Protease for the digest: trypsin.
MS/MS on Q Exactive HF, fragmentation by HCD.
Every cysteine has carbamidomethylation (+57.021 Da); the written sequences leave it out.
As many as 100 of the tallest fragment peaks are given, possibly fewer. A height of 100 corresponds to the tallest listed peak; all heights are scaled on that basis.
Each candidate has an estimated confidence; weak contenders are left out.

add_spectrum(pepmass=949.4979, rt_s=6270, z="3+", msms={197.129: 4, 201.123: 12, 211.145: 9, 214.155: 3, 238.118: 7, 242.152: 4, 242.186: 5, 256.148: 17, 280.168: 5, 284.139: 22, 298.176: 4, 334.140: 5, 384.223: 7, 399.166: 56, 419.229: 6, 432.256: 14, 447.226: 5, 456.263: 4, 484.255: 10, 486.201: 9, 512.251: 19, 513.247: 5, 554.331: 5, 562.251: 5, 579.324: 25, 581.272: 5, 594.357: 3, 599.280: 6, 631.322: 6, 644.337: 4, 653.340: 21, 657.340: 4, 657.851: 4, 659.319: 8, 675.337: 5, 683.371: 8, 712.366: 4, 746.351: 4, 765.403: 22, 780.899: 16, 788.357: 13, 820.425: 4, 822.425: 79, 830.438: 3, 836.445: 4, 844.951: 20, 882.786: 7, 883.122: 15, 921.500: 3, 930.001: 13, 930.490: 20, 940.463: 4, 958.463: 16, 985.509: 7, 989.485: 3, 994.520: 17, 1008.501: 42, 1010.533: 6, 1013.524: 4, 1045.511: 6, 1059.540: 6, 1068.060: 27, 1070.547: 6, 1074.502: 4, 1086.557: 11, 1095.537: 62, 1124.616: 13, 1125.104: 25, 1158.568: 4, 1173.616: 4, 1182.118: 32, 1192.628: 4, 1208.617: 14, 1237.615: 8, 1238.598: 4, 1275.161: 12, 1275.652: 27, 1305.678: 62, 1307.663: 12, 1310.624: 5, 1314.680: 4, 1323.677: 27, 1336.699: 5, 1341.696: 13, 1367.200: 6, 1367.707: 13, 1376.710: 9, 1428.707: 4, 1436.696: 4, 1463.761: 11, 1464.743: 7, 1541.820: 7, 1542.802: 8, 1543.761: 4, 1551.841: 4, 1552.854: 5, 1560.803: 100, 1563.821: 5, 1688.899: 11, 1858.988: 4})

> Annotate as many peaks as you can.
432.256 = y_4, 579.324 = y_5 +F, 765.403 = y_6 +W, 822.425 = y_7 +G, 1008.501 = y_8 +W, 1095.537 = y_9 +S, 1208.617 = y_10 +L, 1305.678 = y_11 +P, 653.340 = y_11++, 1376.710 = y_12 +A, 1463.761 = y_13 +S, 1560.803 = y_14 +P, 780.899 = y_14++, 1688.899 = y_15 +K, 844.951 = y_15++, 1858.988 = y_17 +GL, 930.001 = y_17++, 994.520 = y_18++ +E, 1068.060 = y_19++ +F, 1124.616 = y_20++ +L, 1182.118 = y_21++ +D, 1275.161 = y_22++ +W, 1323.677 = y_23++ +P, 882.786 = y_23+++, 1367.200 = y_24++ +S, 201.123 = b_2 +IS, 298.176 = b_3 +P, 484.255 = b_4 +W, 599.280 = b_5 +D, 712.366 = b_6 +L, 1045.511 = b_9 +FEG, 1158.568 = b_10 +L, 1541.820 = b_14, 1336.699 = b_24++, 644.337 = y_11-H2O++, 1542.802 = y_14-H2O, 1543.761 = y_14-NH3, 836.445 = y_15-NH3++, 921.500 = y_17-NH3++, 985.509 = y_18-H2O++, 1059.540 = y_19-NH3++, 1173.616 = y_21-NH3++, 1314.680 = y_23-H2O++, 280.168 = b_3-H2O, 581.272 = b_5-H2O, 683.371 = b_12-H2O++, 456.263 = a_4, 211.145 = int(PL), 242.186 = int(LK), 284.139 = int(PW), 334.140 = int(FEG), 384.223 = int(KPSA), 399.166 = int(PWD), 447.226 = int(LFEG), 486.201 = int(SPWD), 512.251 = int(PWDL), 659.319 = int(PWDLF), 788.357 = int(PWDLFE), 883.122 = y_23+++ 13C, 1275.652 = y_22++ 13C, 1367.707 = y_24++ 13C

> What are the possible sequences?
- ISPWDLFEGLKPSAPLSWGWFGTVR (very strong)